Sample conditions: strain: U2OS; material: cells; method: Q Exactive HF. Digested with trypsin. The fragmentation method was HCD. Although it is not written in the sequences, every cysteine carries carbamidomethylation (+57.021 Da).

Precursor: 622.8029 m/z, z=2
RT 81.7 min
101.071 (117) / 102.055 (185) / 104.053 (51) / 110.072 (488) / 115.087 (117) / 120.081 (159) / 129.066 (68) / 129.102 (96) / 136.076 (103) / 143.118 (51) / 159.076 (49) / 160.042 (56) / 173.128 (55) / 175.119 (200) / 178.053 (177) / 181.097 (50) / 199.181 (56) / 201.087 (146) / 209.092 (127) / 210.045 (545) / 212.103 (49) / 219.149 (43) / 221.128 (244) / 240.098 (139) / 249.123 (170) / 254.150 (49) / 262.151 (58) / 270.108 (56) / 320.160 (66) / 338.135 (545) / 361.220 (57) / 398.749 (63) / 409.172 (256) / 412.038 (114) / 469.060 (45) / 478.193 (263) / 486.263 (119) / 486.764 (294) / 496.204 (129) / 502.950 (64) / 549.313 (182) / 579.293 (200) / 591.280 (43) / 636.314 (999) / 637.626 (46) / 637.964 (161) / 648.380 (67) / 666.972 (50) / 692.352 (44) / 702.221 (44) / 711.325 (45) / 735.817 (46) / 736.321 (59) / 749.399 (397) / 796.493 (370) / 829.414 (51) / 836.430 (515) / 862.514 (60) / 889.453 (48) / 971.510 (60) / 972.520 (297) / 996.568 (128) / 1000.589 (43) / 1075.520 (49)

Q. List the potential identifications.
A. [-17.0265]-QPEASIGSMVSR
Certainty: firm, 99%

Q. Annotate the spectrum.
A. {"Q immonium": 101.071, "E immonium": 102.055, "M immonium": 104.053, "int(AS)": 159.076, "y1": 175.119, "a2": 181.097, "int(EA)": 201.087, "b2": 209.092, "y2": 262.151, "b3": 338.135, "y3": 361.220, "b4": 409.172, "b5-H2O": 478.193, "b5": 496.204, "y5": 579.293, "b6-H2O": 591.280, "y6": 636.314, "b8-NH3": 736.321, "y7": 749.399, "y8": 836.430, "y9-H2O": 889.453}